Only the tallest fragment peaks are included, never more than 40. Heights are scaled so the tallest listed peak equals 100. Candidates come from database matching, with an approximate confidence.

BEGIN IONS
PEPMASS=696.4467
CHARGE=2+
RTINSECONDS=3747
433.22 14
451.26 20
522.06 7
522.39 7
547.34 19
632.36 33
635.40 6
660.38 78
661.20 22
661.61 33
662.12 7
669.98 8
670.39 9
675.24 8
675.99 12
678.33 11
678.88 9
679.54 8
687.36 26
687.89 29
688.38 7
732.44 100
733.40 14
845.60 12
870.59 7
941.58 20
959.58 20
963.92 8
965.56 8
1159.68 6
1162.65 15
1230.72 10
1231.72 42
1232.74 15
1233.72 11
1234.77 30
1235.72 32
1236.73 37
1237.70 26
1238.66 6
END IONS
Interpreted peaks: 451.26 = y(1); 522.39 = y(2); 635.40 = y(3); 732.44 = y(4); 845.60 = y(5); 959.58 = y(6); 433.22 = b(1); 547.34 = b(2); 660.38 = b(3); 870.59 = b(5); 941.58 = b(6); 632.36 = a(3); 687.36 = precursor-H2O^2+; 661.20 = b(3) isotope; 733.40 = y(4) isotope
Sequences that fit:
#1 (tmtpro)-QNLPLAK(tmtpro) (prob. 99%)
Mods: a TMTpro tag on the N-terminus and a TMTpro tag on K7; Formula: C51[13C]14H112N12[15N]4O16; Precursor mass error: -0.3 ppm; Share of listed intensity explained: 50%; Bond coverage: 6 of 6; Organism: Streptomyces formicae; Neutral mass: 1390.879 Da

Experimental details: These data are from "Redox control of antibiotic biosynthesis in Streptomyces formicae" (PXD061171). Organism of origin: Streptomyces formicae. Recorded for this sample: material: whole-cell biomass; medium: SFM agar; time: 5 days growth. Digestion protease: trypsin. Measured on Orbitrap Eclipse (CID). MS2 resolution: low (0.5 m/z tolerance).